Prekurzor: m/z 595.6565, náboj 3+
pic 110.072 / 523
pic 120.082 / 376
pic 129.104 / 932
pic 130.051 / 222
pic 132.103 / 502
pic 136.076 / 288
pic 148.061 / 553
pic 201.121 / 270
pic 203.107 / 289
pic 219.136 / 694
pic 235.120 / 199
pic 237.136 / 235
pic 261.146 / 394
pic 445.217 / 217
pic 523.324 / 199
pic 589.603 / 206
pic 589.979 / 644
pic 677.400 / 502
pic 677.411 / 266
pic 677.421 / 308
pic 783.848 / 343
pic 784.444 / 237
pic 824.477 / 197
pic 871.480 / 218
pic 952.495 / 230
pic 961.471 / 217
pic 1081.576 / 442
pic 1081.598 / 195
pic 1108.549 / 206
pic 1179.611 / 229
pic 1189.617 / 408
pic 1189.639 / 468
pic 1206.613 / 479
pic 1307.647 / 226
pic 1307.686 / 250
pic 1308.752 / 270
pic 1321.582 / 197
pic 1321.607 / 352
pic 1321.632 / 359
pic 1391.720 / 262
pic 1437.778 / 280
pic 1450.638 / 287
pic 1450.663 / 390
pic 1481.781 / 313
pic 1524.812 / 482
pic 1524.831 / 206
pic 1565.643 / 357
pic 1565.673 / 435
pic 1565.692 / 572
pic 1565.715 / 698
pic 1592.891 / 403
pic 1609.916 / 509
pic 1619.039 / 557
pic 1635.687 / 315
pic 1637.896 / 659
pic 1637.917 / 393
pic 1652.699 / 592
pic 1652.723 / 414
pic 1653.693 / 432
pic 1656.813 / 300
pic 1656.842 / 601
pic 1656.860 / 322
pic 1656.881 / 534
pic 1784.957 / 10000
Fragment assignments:
148.061  y1+ +E
261.146  y2+ +L
961.471  y8+
1108.549  y9+ +F
1656.860  y14+
677.411  b6+
824.477  b7+ +F
1081.576  b9+ +QE
1308.752  b11+ +KV
1437.778  b12+ +E
1524.812  b13+ +S
1637.896  b14+ +L
130.051  y1-H2O+
523.324  b5-NH3+
589.979  p-NH3+++
1784.957  p+
110.072  imm(H)
120.082  imm(F)
Best hit: KAVIQHFQEKVESLE
Conf.: 0.99
Lower-ranked matches: none found
Theoretical neutral mass: 1783.9468 Da; Precursor mass error: +0.5 ppm; Explained intensity: 48%; Source protein: Amyloid-beta precursor protein (APP, P05067); Order not fixed by the main ion series: A2-H6, Q8-E9, K10-V11

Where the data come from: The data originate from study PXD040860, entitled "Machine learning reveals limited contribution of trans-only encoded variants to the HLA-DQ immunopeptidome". Sample source (organism): Homo sapiens. Experimental condition: run type: fraction series; strain: IHW09084; material: HLA-homozygous B lymphoblastoid cells; medium: RPMI with 15% fetal bovine serum and sodium pyruvate; extract: HLA-DQ-bound peptides (SPVL3 antibody affinity eluate); fraction: RP-HPLC fraction 20. Which protease was used? None; the peptides were measured undigested. The measurements were made on TripleTOF 5600.